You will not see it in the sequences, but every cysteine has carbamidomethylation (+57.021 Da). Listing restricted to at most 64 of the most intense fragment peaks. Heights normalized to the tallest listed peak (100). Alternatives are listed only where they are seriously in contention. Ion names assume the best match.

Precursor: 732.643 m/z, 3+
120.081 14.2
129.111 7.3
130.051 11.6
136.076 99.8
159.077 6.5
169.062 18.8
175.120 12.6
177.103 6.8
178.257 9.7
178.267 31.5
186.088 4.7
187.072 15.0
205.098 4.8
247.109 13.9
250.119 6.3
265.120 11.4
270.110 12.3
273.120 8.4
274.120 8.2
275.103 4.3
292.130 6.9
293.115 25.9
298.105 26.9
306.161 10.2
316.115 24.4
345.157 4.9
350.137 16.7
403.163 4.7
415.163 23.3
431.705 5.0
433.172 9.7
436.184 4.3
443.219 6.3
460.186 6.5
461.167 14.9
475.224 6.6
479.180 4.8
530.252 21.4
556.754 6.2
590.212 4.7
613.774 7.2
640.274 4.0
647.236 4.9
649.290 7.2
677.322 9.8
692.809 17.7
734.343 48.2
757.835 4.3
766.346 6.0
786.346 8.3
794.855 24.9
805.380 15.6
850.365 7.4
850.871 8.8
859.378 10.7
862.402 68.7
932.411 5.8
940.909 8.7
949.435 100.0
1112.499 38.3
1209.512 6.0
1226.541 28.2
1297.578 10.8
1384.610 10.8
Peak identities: 175.120 -> y1 +R, 306.161 -> y2 +M, 443.219 -> y3 +H, 530.252 -> y4 +S, 677.322 -> y5 +F, 734.343 -> y6 +G, 805.380 -> y7 +A, 862.402 -> y8 +G, 431.705 -> y8++, 949.435 -> y9 +S, 475.224 -> y9++, 1112.499 -> y10 +Y, 556.754 -> y10++, 1226.541 -> y11 +N, 613.774 -> y11++, 1297.578 -> y12 +A, 649.290 -> y12++, 1384.610 -> y13 +S, 692.809 -> y13++, 766.346 -> y14++ +F, 794.855 -> y15++ +G, 859.378 -> y16++ +E, 940.909 -> y17++ +Y, 187.072 -> b2 +EG, 316.115 -> b3 +E, 479.180 -> b4 +Y, 932.411 -> y9-NH3, 1209.512 -> y11-NH3, 757.835 -> y14-NH3++, 786.346 -> y15-NH3++, 850.365 -> y16-H2O++, 850.871 -> y16-NH3++, 169.062 -> b2-H2O, 298.105 -> b3-H2O, 461.167 -> b4-H2O, 590.212 -> b5-H2O, 647.236 -> b6-H2O, 159.077 -> a2, 177.103 -> int GF-CO, 186.088 -> int AN, 205.098 -> int GF, 265.120 -> int EY-CO, 273.120 -> int SAN, 274.120 -> int GFS-H2O, 275.103 -> int EY-H2O, 292.130 -> int GFS, 293.115 -> int EY, 350.137 -> int GEY, 436.184 -> int SANY, 120.081 -> imm F, 136.076 -> imm Y
Rank 1: EGEYEGFSANYSGAGFSHMR 0.99
PTMs: none | Chemical formula: C95H130N26O33S | Calculated mass: 2194.9014 Da | Explained intensity: 85% | Cleavages seen: 18 of 19 | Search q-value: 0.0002 | From protein: Ubiquinol oxidase polypeptide II (cyoA, Q2K023) | Species: Rhizobium etli | Neutral mass: 2194.907 Da

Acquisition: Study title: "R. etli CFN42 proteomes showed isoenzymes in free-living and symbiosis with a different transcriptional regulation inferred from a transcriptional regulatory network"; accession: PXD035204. The material is from Rhizobium etli CFN 42. Experimental condition: strain: CFN42; material: bacteroids from root nodules; setting: symbiosis with Phaseolus vulgaris; time: 18 days post-inoculation. The peptides come from proteins digested with trypsin. Instrument and fragmentation method: LTQ, HCD.